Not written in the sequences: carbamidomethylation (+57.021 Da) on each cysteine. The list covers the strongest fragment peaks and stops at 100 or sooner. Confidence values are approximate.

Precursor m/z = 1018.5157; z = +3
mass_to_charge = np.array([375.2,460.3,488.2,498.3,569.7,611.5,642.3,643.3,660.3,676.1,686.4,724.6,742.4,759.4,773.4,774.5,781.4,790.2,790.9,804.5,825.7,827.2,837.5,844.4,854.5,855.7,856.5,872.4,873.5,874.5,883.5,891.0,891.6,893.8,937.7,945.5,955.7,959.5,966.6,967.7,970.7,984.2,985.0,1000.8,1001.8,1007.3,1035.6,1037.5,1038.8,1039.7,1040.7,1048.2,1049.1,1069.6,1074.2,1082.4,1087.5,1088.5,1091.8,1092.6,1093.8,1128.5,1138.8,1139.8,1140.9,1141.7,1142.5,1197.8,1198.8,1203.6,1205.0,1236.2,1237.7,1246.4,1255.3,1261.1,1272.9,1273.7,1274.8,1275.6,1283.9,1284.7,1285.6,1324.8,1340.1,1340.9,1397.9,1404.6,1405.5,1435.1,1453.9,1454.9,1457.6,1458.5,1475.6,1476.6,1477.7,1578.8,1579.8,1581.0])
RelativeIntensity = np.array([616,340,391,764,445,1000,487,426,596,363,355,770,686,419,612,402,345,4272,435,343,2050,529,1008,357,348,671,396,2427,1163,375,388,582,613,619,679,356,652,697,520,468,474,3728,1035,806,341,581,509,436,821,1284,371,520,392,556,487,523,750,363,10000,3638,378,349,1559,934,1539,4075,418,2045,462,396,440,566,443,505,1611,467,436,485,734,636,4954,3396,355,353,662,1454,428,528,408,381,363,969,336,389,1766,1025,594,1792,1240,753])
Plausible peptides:
1. WGMIGDLVSQGEMAPEDVTAELLLTHIK - 99%
Modified residues: none
Monoisotopic mass: 3052.5249 Da
Precursor error: +0.1 ppm
Intensity explained: 56%
Backbone bonds with an ion: 20 of 27
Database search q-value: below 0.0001
Residues whose order the peaks leave open: W1-M3, P15-D17, T25-K28
Peak assignments: [(498.3, "y4"), (611.5, "y5"), (724.6, "y6"), (837.5, "y7"), (966.6, "y8"), (1037.5, "y9"), (1138.8, "y10"), (1237.7, "y11"), (1578.8, "y14"), (790.2, "y14^2+"), (825.7, "y15^2+"), (891.0, "y16^2+"), (955.7, "y17^2+"), (984.2, "y18^2+"), (1091.8, "y20^2+"), (1140.9, "y21^2+"), (1197.8, "y22^2+"), (1255.3, "y23^2+"), (1283.9, "y24^2+"), (375.2, "b3"), (488.2, "b4"), (660.3, "b6"), (773.4, "b7"), (872.4, "b8"), (959.5, "b9"), (1087.5, "b10"), (1273.7, "b12"), (1404.6, "b13"), (1475.6, "b14"), (642.3, "b6-H2O"), (1457.6, "b14-H2O"), (873.5, "b8 iso1"), (1088.5, "b10 iso1"), (1139.8, "y10 iso1"), (1405.5, "b13 iso1"), (1476.6, "b14 iso1"), (1579.8, "y14 iso1")]

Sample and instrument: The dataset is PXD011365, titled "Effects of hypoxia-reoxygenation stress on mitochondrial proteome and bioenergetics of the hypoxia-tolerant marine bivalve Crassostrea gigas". The sample is from Magallana gigas. The study asks how hypoxia-reoxygenation stress changes mitochondrial function and the mitochondrial proteome and phosphoproteome of the hypoxia-tolerant Pacific oyster. Gill mitochondria from oysters exposed to normoxia (control), 24 h hypoxia, or hypoxia followed by 1 h reoxygenation were analysed. Total mitochondrial proteome (n=3 per condition) and phosphoprotein-enriched fractions (n=5 per condition) were measured. Experimental condition: material: gill mitochondria; extract: phosphoprotein-enriched mitochondrial proteins. Protease for the digest: trypsin. Expect fragment mass errors of up to 0.5 m/z.